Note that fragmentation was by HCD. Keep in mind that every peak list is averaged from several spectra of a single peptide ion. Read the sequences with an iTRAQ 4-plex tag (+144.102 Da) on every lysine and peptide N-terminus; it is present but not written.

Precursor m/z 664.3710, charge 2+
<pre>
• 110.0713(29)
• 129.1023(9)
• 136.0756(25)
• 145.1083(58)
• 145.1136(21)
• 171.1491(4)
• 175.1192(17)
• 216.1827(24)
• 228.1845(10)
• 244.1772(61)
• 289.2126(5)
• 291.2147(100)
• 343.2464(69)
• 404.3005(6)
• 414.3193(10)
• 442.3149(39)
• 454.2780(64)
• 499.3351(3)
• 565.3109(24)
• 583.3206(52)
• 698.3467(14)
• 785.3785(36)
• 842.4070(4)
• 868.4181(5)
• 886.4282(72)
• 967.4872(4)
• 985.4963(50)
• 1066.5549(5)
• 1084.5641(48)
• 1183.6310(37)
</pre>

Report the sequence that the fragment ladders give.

For precursor m/z 664.3710 and charge 2+: neutral mass 1326.727 Da.

From the C-terminus, the y series, with water plus one proton (19.018) as its origin:
y1 291.2147: +272.1969 = K(+144.10)
y2 454.2780: +163.0633 = Y
y3 583.3206: +129.0426 = E
y4 698.3467: +115.0261 = D
y5 785.3785: +87.0318 = S
y6 886.4282: +101.0497 = T
y7 985.4963: +99.0681 = V
y8 1084.5641: +99.0678 = V
Gap between the last y ion and the whole peptide (MH+): 243.17 = V with the terminal +144.10

b ladder, read from the N-terminal end, beginning with a proton (1.007):
b1 244.1772: +243.1699 = V with the terminal +144.10
b2 343.2464: +99.0692 = V
b3 442.3149: +99.0685 = V

The match is VVVTSDEYK (calculated mass 1326.727 Da).

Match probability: 99%
Peak annotations:
291.2147 → y1
454.2780 → y2
583.3206 → y3
698.3467 → y4
785.3785 → y5
886.4282 → y6
985.4963 → y7
1084.5641 → y8
244.1772 → b1
343.2464 → b2
442.3149 → b3
565.3109 → y3-18
868.4181 → y6-18
967.4872 → y7-18
1066.5549 → y8-18
216.1827 → a1
414.3193 → a3
136.0756 → Imm-Y
145.1083 → whole tag